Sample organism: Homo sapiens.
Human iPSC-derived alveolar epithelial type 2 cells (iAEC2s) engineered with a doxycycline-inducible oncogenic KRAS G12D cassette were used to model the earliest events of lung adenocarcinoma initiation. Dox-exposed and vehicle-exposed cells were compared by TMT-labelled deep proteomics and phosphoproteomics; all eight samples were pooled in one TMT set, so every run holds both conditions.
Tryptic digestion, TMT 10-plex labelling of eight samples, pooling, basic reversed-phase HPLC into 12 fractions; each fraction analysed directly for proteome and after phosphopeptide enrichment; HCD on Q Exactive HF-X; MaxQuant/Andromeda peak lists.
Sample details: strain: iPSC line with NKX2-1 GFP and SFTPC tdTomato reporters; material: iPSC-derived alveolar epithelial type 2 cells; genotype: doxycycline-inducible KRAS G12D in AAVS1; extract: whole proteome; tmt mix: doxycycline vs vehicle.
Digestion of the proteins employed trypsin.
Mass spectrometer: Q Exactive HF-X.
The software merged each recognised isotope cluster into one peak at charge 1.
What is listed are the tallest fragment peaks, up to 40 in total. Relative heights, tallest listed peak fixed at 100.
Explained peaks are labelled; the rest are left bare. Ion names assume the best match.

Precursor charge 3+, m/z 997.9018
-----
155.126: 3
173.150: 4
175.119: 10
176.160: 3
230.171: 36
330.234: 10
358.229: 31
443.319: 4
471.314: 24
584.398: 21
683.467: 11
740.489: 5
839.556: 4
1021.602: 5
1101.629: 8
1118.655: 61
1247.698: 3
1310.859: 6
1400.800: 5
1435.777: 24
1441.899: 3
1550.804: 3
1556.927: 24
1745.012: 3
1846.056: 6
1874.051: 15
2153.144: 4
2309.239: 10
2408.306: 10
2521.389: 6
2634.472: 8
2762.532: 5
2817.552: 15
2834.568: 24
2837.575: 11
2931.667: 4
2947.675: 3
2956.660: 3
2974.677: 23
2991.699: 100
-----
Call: not identified
Neutral mass: 2990.684 Da